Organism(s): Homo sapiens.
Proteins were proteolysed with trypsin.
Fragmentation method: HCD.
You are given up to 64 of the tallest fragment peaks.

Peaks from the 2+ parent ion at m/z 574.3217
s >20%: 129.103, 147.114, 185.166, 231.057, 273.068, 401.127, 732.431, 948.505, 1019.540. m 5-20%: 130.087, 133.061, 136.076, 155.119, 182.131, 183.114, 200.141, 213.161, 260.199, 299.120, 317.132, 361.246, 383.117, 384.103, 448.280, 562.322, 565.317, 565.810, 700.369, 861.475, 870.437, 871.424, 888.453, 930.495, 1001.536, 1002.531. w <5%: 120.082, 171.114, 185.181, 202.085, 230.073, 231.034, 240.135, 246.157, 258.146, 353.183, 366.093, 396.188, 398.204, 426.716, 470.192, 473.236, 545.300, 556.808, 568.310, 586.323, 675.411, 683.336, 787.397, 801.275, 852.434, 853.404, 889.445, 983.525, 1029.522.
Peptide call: KASEGLNSTLK
Probability: 0.99
Next best: none in contention
Mods: none | Formula: C48H86N14O18 | Backbone bonds with an ion: 10 of 10 | Source protein: tRNA:m(4)X modification enzyme TRM13 homolog (TRMT13, Q9NUP7) | Residues: 128-138 | Protein's organism: Homo sapiens | Order not shown by the fragments: none
Assigned peaks:
- y1, 147.114
- y2, 260.199
- y3, 361.246
- y4, 448.280
- y5, 562.322
- y6, 675.411
- y7, 732.431
- y8, 861.475
- y9, 948.505
- y10, 1019.540
- b2, 200.141
- b5, 473.236
- b6, 586.323
- b7, 700.369
- b8, 787.397
- b9, 888.453
- b10, 1001.536
- y1-H2O, 129.103
- y1-NH3, 130.087
- y5-NH3, 545.300
- y9-H2O, 930.495
- b2-H2O, 182.131
- b2-NH3, 183.114
- b4-H2O, 398.204
- b6-H2O, 568.310
- b7-NH3, 683.336
- b9-H2O, 870.437
- b9-NH3, 871.424
- b10-H2O, 983.525
- precursor-H2O++, 565.317
- precursor-NH3++, 565.810
- int. GL, 171.114
- int. NS, 202.085